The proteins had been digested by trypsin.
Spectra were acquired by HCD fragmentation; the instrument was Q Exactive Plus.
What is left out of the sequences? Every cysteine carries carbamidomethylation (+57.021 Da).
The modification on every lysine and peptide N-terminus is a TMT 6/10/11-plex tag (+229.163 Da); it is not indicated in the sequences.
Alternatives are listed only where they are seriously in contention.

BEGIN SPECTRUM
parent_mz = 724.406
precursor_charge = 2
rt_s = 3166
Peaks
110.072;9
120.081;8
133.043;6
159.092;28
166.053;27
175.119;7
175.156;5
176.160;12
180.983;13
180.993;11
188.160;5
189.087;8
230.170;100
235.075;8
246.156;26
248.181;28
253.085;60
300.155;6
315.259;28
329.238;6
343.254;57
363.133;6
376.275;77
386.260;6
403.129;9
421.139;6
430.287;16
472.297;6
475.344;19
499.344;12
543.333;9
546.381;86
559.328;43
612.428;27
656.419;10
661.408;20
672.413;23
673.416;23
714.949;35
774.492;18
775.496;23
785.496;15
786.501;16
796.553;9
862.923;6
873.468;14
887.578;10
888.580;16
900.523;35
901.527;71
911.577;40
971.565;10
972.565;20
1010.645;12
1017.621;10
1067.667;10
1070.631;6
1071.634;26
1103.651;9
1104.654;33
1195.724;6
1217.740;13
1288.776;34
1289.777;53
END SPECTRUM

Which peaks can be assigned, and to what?
166.053	y(1) +M[Oxidation]
253.085	y(2) +S
329.238	b(1) +V
386.260	b(2) +G
499.344	b(3) +L
612.428	b(4) +I
796.553	b(6) +LA
911.577	b(7) +D
1010.645	b(8) +V
1067.667	b(9) +G
1195.724	b(10) +Q
189.087	y(2)-CH4SO
235.075	y(2)-H2O
363.133	y(3)-H2O
421.139	y(4)-NH3
230.170	whole tag

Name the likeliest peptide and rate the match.
VGLILADVGQSM[Oxidation] [0.99]

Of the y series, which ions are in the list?
y1 and y2.

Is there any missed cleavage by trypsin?
No missed cleavages.

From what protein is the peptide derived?
Phosphoenolpyruvate synthase (DQK91_06945, A0A6P1ZK04), residues 602 to 613.